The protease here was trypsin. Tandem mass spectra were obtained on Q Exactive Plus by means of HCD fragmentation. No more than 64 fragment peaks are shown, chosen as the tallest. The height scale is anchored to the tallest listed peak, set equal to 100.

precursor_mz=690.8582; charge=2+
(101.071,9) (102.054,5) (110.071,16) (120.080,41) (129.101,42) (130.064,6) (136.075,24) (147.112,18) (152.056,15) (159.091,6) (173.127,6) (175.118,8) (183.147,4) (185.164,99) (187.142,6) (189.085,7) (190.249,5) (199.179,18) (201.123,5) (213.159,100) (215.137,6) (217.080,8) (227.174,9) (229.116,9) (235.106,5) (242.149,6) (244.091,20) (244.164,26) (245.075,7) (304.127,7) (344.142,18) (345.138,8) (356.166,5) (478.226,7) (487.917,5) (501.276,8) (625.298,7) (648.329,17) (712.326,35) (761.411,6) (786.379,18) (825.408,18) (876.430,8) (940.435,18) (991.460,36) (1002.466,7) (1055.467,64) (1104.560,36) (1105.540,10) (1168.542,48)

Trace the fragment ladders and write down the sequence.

Precursor (2+) at m/z 690.8582: neutral mass 1379.702 Da.

y ions read from the C-terminal end; the starting point is water plus a proton (19.018):
y1 147.112: +128.094 = K
y2 244.164: +97.052 = P
y4 478.226: +234.062 = perhaps C + M, or M(+15.99) + S (order unknown)
y5 625.298: +147.072 = F
y6 712.326: +87.028 = S
y7 825.408: +113.082 = L/I
y8 940.435: +115.027 = D
y9 1055.467: +115.032 = D
y10 1168.542: +113.075 = L/I
From the end of the y ladder to the whole peptide (MH+): 212.17 = perhaps L/I + V (order unknown)

Result: [gap 212.17]LDDLSF[gap 234.062]PK, incomplete where a mass is shown. L = Leu or Ile.

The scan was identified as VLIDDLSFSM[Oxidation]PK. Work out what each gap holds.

212.17 = VL (calculated 212.152)
234.062 = SM[Oxidation] (calculated 234.067)
Peptide mass: 1379.701 Da (calculated).

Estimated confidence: confident
What each peak is: 120.08: imm F | 129.10: y1-H2O | 147.11: y1 | 173.13: int LS-CO | 185.16: a2 | 199.18: int LI-CO | 201.12: int LS | 213.16: b2 | 227.17: int LI | 229.12: int ID | 235.11: int SF | 244.16: y2 | 344.14: int IDD | 478.23: y4 | 625.30: y5 | 648.33: y6-CH4SO | 712.33: y6 | 761.41: y7-CH4SO | 825.41: y7 | 940.44: y8 | 991.46: y9-CH4SO | 1055.47: y9 | 1168.54: y10